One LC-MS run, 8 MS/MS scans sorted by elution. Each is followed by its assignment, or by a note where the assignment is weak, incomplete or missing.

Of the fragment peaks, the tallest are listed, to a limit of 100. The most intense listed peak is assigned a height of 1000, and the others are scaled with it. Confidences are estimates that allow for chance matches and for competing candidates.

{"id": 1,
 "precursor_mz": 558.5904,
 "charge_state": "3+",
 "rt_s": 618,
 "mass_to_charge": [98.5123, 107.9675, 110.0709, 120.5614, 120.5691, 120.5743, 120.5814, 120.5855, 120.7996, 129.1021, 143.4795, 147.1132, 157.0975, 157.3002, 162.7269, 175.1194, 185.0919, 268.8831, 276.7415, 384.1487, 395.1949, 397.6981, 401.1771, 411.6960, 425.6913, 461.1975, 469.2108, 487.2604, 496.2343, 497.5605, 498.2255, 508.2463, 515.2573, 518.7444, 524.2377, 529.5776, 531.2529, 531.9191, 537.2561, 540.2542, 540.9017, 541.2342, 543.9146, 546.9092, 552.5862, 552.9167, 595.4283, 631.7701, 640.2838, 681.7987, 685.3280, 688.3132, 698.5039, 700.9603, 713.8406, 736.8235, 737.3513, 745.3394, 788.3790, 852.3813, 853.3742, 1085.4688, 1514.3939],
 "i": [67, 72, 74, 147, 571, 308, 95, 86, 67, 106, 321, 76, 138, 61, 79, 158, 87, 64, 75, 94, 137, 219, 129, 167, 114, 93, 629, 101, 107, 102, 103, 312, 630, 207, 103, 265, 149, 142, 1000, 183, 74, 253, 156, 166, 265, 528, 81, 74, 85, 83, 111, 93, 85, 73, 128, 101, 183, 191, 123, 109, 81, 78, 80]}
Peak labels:
| m/z | ion |
|---|---|
| 110.0709 | immonium H |
| 129.1021 | y1-18 |
| 147.1132 | y1 |
| 157.0975 | a2 |
| 185.0919 | b2 |
| 395.1949 | y3 |
| 411.6960 | b7^2+ |
| 469.2108 | b8^2+ |
| 518.7444 | b9^2+ |
| 524.2377 | y4 |
| 529.5776 | y13^3+ |
| 537.2561 | parent-64^3+ |
| 552.5862 | parent-18^3+ |
| 552.9167 | parent-17^3+ |
| 631.7701 | b11-17^2+ |
| 640.2838 | b11^2+ |
| 681.7987 | b12-18^2+ |
| 685.3280 | b6 |
| 688.3132 | y11^2+ |
| 736.8235 | y12-17^2+ |
| 737.3513 | y6 |
| 745.3394 | y12^2+ |
| 788.3790 | y7-64 |
| 852.3813 | y7 |
| 1085.4688 | y9-18 |
Interpretation: SPNK[Carbamidomethyl]SNHDVNETM[Oxidation]K (65%); SPNKSNH[Carbamidomethyl]DVNETM[Oxidation]K (5%)
These differ only in where the modification sits.

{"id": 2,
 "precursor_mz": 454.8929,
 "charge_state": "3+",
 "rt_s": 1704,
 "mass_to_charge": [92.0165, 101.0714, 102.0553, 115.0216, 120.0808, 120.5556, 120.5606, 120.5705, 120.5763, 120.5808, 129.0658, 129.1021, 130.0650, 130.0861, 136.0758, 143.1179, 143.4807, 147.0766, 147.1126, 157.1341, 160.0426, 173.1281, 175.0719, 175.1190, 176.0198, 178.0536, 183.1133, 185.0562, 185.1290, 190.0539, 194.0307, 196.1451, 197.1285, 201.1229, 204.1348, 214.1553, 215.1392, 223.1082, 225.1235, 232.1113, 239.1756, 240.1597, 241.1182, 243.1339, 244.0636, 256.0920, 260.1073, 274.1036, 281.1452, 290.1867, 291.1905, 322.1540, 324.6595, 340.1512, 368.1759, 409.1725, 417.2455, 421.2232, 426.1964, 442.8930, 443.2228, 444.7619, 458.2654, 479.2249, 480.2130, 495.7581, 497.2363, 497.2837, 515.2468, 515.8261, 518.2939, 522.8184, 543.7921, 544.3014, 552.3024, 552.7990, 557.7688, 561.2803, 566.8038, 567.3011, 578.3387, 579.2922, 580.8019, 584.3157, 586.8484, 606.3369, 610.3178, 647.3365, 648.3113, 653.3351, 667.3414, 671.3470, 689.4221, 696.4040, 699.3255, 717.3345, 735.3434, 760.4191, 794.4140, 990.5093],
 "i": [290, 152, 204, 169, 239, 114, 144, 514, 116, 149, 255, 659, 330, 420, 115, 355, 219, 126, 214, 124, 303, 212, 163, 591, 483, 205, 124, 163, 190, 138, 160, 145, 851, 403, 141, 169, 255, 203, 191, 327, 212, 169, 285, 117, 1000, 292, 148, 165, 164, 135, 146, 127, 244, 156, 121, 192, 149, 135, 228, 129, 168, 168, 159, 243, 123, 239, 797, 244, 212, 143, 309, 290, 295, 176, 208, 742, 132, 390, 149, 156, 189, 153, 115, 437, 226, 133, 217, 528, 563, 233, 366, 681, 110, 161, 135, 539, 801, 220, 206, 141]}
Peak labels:
| m/z | ion |
|---|---|
| 101.0714 | a1 |
| 175.1190 | y1 |
| 214.1553 | a2 |
| 225.1235 | b2-17 |
| 256.0920 | internal DSA-18 |
| 274.1036 | internal DSA |
| 281.1452 | y5^2+ |
| 322.1540 | y2 |
| 324.6595 | y6^2+ |
| 340.1512 | b3-17 |
| 368.1759 | y7^2+ |
| 421.2232 | y3 |
| 426.1964 | b4-18 |
| 497.2363 | b5-18 |
| 497.2837 | y5-64 |
| 515.2468 | b5 |
| 561.2803 | y5 |
| 584.3157 | y6-64 |
| 610.3178 | b6-18 |
| 648.3113 | y6 |
| 671.3470 | y7-64 |
| 717.3345 | y7-18 |
| 735.3434 | y7 |
Interpretation: QIDSALSSGT[Dehydrated]VM[Oxidation]R (70%); QIDSALSS[Dehydrated]GTVM[Oxidation]R (20%)
These differ only in where the modification sits.

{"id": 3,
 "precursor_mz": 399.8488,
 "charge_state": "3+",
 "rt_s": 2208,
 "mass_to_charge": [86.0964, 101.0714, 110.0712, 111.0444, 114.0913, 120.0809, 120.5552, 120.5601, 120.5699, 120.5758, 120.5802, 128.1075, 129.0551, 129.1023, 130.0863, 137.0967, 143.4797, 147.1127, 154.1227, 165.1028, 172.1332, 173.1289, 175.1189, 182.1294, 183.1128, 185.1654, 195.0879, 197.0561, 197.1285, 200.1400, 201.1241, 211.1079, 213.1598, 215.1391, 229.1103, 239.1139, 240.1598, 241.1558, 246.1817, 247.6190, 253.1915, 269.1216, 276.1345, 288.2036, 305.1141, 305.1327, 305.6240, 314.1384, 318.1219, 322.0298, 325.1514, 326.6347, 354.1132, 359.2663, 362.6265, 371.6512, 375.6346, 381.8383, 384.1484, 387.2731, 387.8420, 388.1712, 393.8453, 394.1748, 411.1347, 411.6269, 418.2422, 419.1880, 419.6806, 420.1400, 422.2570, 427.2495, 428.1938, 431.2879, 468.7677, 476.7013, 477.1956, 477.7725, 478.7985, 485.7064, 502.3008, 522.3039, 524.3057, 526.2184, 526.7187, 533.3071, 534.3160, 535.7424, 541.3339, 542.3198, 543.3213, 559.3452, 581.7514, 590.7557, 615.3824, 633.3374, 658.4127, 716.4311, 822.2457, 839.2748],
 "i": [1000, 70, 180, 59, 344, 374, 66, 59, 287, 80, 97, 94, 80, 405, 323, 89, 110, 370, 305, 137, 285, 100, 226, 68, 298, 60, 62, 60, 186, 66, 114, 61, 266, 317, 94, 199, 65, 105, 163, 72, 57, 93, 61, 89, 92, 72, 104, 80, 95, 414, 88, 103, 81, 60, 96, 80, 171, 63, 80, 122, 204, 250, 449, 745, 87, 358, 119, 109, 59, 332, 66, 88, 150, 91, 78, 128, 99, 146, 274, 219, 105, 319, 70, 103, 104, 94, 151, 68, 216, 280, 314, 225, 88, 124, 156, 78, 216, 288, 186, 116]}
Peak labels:
| m/z | ion |
|---|---|
| 86.0964 | immonium L/I |
| 101.0714 | a1 |
| 129.1023 | y1-18 |
| 130.0863 | y1-17 |
| 147.1127 | y1 |
| 200.1400 | a2 |
| 211.1079 | b2-17 |
| 246.1817 | y2 |
| 305.1327 | y5-18^2+ |
| 305.6240 | y5-17^2+ |
| 314.1384 | y5^2+ |
| 325.1514 | b3-18 |
| 359.2663 | y3 |
| 371.6512 | y6^2+ |
| 393.8453 | parent-18^3+ |
| 394.1748 | parent-17^3+ |
| 419.1880 | y7-18^2+ |
| 419.6806 | y7-17^2+ |
| 428.1938 | y7^2+ |
| 476.7013 | y8-18^2+ |
| 477.1956 | y8-17^2+ |
| 485.7064 | y8^2+ |
| 822.2457 | b7-17 |
| 839.2748 | b7 |
Interpretation: QVDLDDDIVK and a calcium ion in place of two protons (+37.947 Da), position not fixed by the fragments (90%)

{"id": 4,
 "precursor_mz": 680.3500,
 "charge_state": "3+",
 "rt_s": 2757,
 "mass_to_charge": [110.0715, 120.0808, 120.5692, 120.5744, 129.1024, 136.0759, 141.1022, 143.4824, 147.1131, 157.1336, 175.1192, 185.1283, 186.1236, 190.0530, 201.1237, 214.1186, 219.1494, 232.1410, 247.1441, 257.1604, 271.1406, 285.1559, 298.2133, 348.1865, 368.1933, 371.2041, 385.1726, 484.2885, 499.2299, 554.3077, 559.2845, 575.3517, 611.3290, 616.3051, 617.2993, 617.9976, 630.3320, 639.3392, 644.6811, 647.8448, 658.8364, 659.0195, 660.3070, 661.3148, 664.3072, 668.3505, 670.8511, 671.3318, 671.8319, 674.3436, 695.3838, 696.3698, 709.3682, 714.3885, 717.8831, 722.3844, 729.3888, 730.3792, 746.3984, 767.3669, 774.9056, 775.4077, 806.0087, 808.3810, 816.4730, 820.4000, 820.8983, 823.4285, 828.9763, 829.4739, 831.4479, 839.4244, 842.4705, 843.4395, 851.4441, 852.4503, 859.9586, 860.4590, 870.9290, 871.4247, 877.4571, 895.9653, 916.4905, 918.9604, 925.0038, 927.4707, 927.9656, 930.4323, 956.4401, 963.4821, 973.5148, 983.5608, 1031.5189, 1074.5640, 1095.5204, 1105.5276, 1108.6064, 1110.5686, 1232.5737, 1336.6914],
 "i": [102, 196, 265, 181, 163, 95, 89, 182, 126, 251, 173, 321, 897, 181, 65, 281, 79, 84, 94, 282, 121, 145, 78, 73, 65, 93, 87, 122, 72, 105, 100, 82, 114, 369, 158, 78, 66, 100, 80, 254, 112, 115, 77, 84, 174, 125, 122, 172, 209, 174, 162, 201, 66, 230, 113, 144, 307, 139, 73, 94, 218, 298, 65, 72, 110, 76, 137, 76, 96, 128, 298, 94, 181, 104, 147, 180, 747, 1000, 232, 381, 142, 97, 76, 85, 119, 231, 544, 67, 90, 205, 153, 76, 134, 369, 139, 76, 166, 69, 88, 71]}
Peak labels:
| m/z | ion |
|---|---|
| 110.0715 | immonium H |
| 120.0808 | immonium F |
| 129.1024 | y1-18 |
| 147.1131 | y1 |
| 157.1336 | a2 |
| 185.1283 | b2 |
| 298.2133 | b3 |
| 371.2041 | y3 |
| 484.2885 | y4 |
| 659.0195 | parent-64^3+ |
| 674.3436 | parent-18^3+ |
| 696.3698 | y6 |
| 820.8983 | y14^2+ |
| 839.4244 | y15-64^2+ |
| 843.4395 | y7 |
| 871.4247 | y15^2+ |
| 895.9653 | y16-64^2+ |
| 918.9604 | y16-18^2+ |
| 927.9656 | y16^2+ |
| 963.4821 | y17^2+ |
| 1232.5737 | y10 |
Interpretation: LALTASHINQM[Oxidation]FPN[Deamidated]IHSK (90%); LALTASHIN[Deamidated]QM[Oxidation]FPNIHSK (5%)
These differ only in where the modification sits.

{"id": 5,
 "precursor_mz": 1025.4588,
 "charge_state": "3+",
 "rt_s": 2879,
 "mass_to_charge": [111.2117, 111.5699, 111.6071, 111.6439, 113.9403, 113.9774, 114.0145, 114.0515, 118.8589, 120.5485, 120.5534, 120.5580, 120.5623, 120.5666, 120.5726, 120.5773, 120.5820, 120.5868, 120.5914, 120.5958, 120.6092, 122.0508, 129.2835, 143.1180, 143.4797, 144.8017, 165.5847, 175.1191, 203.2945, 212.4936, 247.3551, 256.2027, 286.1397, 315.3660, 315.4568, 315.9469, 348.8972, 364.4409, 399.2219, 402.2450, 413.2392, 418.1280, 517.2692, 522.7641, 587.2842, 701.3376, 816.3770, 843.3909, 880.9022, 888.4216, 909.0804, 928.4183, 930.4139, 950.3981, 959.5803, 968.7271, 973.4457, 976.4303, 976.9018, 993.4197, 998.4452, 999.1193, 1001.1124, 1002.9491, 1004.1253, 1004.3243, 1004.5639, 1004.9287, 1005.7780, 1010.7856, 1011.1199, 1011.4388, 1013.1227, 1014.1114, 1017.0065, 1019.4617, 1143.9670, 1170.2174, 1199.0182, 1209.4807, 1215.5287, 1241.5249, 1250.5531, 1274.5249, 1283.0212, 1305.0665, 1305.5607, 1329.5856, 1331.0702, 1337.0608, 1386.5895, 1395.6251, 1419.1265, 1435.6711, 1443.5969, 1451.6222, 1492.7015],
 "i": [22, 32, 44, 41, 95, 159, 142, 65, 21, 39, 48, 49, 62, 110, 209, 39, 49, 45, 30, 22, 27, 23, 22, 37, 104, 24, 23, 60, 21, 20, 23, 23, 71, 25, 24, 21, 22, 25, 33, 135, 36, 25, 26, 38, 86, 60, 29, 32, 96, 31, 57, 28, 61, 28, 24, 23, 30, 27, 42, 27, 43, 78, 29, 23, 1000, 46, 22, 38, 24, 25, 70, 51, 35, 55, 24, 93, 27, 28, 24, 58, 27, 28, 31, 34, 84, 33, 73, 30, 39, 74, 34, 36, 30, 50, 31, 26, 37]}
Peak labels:
| m/z | ion |
|---|---|
| 143.1180 | a2 |
| 175.1191 | y1 |
| 286.1397 | b3 |
| 399.2219 | b4 |
| 402.2450 | y3 |
| 517.2692 | y4 |
| 522.7641 | y8^2+ |
| 587.2842 | y9^2+ |
| 701.3376 | y11^2+ |
| 816.3770 | y13^2+ |
| 880.9022 | y14^2+ |
| 888.4216 | y7 |
| 930.4139 | y22^3+ |
| 1002.9491 | y16-18^2+ |
| 1004.1253 | parent-64^3+ |
| 1019.4617 | parent-18^3+ |
| 1215.5287 | b20^2+ |
| 1329.5856 | y21-18^2+ |
| 1337.0608 | b22^2+ |
| 1386.5895 | b23^2+ |
| 1443.5969 | b12 |
Interpretation: VADILFNEQM[Oxidation]DETEVEERNEQDVQR and a sodium ion in place of a proton (+21.982 Da), position not fixed by the fragments (90%)

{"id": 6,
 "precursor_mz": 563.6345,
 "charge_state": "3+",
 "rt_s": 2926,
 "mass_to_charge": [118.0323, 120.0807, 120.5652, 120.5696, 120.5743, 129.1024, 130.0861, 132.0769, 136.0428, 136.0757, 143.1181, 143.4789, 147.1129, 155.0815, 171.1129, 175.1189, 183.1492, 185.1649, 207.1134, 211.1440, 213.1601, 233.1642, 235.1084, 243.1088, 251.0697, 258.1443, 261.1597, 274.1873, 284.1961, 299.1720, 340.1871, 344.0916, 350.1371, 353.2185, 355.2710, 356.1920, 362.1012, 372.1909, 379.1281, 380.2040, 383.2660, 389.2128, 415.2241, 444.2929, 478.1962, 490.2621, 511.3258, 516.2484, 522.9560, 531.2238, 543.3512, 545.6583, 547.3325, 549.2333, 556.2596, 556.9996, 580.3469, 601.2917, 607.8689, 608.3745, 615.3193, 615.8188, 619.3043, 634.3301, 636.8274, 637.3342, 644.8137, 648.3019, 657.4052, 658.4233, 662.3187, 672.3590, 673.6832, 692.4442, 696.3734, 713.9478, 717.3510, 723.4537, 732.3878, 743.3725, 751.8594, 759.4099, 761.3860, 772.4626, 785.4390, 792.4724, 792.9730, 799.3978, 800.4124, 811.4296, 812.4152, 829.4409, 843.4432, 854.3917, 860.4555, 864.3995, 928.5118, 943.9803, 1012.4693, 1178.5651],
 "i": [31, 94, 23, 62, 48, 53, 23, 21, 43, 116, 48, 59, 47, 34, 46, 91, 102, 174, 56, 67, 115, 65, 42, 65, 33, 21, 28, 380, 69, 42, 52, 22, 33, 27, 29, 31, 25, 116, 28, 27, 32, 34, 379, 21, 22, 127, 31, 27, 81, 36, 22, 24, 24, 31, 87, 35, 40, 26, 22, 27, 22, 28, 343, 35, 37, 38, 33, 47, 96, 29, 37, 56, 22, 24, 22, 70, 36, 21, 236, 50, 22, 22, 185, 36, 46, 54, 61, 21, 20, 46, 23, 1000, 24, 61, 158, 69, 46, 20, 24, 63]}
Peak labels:
| m/z | ion |
|---|---|
| 143.1181 | internal VA-28 |
| 171.1129 | internal VA |
| 175.1189 | y1 |
| 183.1492 | internal PL-28 |
| 185.1649 | a2 |
| 211.1440 | internal PL |
| 213.1601 | b2 |
| 251.0697 | internal SM[Dioxidation] |
| 274.1873 | y2 |
| 284.1961 | b3 |
| 299.1720 | internal AVQ |
| 340.1871 | internal PLE |
| 350.1371 | internal SM[Dioxidation]V |
| 355.2710 | a4 |
| 372.1909 | y3-17 |
| 379.1281 | internal QSM[Dioxidation] |
| 383.2660 | b4 |
| 389.2128 | y3 |
| 415.2241 | y7^2+ |
| 478.1962 | internal VQSM[Dioxidation] |
| 490.2621 | y4 |
| 511.3258 | b5 |
| 556.2596 | internal PLETD |
| 580.3469 | b6-18 |
| 601.2917 | y5-18 |
| 619.3043 | y5 |
| 644.8137 | y11-18^2+ |
| 732.3878 | y6 |
| 743.3725 | b7-18 |
| 761.3860 | b7 |
| 811.4296 | y7-18 |
| 812.4152 | y7-17 |
| 829.4409 | y7 |
| 860.4555 | b8 |
| 928.5118 | y8 |
| 1178.5651 | y10 |
Interpretation: LVAVQSM[Dioxidation]VPLETDVR (90%)

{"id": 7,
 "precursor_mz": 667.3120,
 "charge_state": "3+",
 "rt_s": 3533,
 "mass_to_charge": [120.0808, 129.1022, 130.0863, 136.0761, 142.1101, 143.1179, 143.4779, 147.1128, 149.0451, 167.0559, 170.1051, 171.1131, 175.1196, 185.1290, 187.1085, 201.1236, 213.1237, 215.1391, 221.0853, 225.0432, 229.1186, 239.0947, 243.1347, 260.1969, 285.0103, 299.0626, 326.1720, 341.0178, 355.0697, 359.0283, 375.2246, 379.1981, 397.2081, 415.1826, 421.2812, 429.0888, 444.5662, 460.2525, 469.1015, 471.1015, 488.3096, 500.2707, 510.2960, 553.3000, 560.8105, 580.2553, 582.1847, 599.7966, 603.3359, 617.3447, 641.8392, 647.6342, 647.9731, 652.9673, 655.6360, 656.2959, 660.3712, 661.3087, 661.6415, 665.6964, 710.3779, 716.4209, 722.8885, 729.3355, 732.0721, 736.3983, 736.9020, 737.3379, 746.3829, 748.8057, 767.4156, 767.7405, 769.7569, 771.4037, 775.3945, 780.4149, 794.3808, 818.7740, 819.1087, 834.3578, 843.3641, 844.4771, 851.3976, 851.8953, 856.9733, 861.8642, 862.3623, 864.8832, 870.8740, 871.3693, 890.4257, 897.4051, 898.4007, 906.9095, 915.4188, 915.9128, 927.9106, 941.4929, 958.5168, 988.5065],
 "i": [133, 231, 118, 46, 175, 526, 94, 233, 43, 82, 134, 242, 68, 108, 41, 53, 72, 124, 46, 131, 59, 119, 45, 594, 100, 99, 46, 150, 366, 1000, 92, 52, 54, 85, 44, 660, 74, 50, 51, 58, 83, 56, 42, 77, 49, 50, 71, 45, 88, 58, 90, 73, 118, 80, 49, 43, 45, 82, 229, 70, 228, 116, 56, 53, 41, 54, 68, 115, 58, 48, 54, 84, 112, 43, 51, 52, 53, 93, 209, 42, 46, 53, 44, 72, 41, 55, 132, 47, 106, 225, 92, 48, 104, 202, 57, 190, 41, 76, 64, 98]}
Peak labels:
| m/z | ion |
|---|---|
| 120.0808 | immonium F |
| 129.1022 | y1-18 |
| 130.0863 | y1-17 |
| 143.1179 | a2 |
| 147.1128 | y1 |
| 171.1131 | b2 |
| 260.1969 | y2 |
| 375.2246 | y3 |
| 488.3096 | y4 |
| 553.3000 | y9^2+ |
| 603.3359 | y5 |
| 617.3447 | y10^2+ |
| 661.3087 | parent-18^3+ |
| 661.6415 | parent-17^3+ |
| 710.3779 | y12^2+ |
| 716.4209 | y6 |
| 844.4771 | y7 |
| 861.8642 | b15-18^2+ |
| 862.3623 | b15-17^2+ |
| 870.8740 | b15^2+ |
| 915.4188 | y15^2+ |
| 941.4929 | y8-17 |
| 958.5168 | y8 |
Interpretation: GIEDLGEKFNQLDLDLK plus an iron(III) ion in place of three protons (+52.911 Da), site not determined (90%)

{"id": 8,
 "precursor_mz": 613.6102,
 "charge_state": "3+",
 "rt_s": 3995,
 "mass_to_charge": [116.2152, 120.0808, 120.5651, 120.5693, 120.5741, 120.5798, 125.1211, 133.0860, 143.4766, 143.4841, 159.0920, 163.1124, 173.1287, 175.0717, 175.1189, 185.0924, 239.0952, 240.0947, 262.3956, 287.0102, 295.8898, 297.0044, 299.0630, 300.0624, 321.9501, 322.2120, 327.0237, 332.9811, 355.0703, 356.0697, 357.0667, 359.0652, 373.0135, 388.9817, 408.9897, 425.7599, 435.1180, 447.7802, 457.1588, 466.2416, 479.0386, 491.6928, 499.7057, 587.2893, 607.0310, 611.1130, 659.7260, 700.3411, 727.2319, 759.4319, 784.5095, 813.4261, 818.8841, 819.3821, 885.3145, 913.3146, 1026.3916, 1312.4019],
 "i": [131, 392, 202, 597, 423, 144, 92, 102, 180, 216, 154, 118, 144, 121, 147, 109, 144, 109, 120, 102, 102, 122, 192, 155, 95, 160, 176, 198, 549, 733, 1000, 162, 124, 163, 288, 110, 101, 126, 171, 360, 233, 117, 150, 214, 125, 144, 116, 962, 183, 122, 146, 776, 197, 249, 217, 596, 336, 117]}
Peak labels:
| m/z | ion |
|---|---|
| 120.0808 | immonium F |
| 159.0920 | immonium W |
| 175.0717 | a2 |
| 175.1189 | y1 |
| 466.2416 | y4 |
| 700.3411 | y6 |
| 727.2319 | b6 |
| 813.4261 | y7 |
| 818.8841 | y13^2+ |
| 819.3821 | y13^2+ isotope |
| 885.3145 | a7 |
| 913.3146 | b7 |
| 1026.3916 | b8 |
Interpretation: DSDC[Carbamidomethyl]LNWLLSFSGFR with a sodium ion in place of a proton (+21.982 Da) (unlocalised) (90%)

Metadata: Material from Caenorhabditis elegans was analysed. Conditions of this sample: treatment: BS3 cross-linking; dose: 0.5 mM BS3; extract: in-gel trypsin digest of cross-linked bands. Proteins were proteolysed with trypsin. What were the spectra measured on? Orbitrap Ascend.